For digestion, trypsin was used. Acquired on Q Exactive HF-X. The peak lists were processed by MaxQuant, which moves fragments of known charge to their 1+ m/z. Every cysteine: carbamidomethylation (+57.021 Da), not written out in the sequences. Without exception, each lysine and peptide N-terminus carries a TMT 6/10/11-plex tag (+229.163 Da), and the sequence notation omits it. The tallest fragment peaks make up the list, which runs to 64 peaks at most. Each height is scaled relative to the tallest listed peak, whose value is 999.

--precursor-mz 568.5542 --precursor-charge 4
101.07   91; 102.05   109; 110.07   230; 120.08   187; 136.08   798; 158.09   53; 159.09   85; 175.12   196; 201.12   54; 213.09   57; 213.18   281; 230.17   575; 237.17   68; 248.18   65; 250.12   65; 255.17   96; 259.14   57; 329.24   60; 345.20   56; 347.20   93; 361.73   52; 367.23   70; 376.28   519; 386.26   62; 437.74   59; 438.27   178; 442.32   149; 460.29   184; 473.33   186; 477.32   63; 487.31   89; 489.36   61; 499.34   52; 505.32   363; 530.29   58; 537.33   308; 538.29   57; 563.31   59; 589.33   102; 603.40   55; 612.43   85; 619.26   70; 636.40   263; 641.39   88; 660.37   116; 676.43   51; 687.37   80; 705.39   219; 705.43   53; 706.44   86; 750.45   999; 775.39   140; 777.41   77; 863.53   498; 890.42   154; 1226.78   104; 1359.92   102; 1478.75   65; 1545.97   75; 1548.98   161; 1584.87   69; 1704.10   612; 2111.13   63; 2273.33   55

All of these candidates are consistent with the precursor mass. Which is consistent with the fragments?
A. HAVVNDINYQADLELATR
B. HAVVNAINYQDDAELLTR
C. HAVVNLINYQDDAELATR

Answer: C
For the b and y ions, the match counts are 9 for A, 6 for B and 13 for C.

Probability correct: 99%
Peaks accounted for:
  101.07 imm(Q)
  102.05 imm(E)
  110.07 imm(H)
  136.08 imm(Y)
  158.09 y1-NH3+
  175.12 y1+
  230.17 tag ion
  259.14 y2-NH3+
  347.20 y3+
  367.23 b1+
  438.27 b2+
  460.29 y4+
  537.33 b3+
  589.33 y5+
  636.40 b4+
  660.37 y6+
  750.45 b5+
  775.39 y7+
  863.53 b6+
  890.42 y8+